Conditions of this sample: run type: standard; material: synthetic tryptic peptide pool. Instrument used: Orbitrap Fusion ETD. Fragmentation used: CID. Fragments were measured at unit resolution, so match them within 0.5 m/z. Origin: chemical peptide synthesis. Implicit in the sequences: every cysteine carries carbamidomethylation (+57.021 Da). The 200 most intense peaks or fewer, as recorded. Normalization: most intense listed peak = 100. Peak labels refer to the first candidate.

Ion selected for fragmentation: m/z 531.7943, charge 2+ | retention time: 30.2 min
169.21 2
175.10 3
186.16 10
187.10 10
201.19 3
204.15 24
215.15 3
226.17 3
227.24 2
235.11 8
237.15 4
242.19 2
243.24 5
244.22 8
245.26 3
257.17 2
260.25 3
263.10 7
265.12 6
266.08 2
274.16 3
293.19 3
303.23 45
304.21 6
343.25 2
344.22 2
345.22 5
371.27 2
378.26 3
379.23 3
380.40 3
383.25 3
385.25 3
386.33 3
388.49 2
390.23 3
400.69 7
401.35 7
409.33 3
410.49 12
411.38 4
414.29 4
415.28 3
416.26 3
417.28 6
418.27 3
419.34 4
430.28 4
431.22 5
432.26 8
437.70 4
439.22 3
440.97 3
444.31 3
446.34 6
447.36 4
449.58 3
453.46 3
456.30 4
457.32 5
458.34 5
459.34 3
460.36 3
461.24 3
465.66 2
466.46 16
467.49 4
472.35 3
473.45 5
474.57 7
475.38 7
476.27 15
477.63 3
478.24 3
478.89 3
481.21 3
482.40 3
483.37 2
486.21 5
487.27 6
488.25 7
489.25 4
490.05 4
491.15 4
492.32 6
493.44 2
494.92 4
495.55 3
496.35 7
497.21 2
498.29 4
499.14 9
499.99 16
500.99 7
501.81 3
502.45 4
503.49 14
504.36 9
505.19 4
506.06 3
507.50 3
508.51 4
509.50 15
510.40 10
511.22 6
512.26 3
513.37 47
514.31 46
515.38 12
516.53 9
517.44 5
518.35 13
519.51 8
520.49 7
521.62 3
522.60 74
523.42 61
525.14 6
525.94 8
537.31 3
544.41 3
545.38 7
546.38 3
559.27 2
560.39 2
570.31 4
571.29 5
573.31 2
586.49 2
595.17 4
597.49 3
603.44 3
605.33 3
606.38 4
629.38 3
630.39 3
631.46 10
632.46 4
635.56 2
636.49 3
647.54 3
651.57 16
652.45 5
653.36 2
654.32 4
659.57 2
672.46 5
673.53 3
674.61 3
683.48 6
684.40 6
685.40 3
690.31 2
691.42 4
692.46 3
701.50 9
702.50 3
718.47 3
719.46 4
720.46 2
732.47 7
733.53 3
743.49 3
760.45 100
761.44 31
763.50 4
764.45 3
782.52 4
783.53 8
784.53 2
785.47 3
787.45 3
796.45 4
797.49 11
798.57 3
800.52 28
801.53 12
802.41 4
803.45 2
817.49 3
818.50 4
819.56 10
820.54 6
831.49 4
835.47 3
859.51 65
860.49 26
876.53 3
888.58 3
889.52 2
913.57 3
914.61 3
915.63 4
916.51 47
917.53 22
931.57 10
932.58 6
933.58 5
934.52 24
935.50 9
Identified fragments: y2 = 204.15, y3 = 303.23, y4 = 432.26, y5 = 545.38, y6 = 701.50, y7 = 800.52, y8 = 931.57, y8++ = 466.46, b2 = 263.10, b4 = 518.35, b5 = 631.46, b6 = 760.45, b7 = 859.51, b8 = 916.51, y2-H2O = 186.16, y2-NH3 = 187.10, a2 = 235.11, precursor-H2O++ = 522.60, y5 isotope = 546.38, b5 isotope = 632.46, y6 isotope = 702.50, b6 isotope = 761.44, y7 isotope = 801.53, b7 isotope = 860.49, b8 isotope = 917.53, y8 isotope = 932.58
Leading candidate: MMVRLEVGK, very high, 99%
Modifications: none | Mass error: +1.4 ppm | Share of listed intensity explained: 39% | Backbone bonds with an ion: 8 of 8 | Residues whose order the peaks leave open: none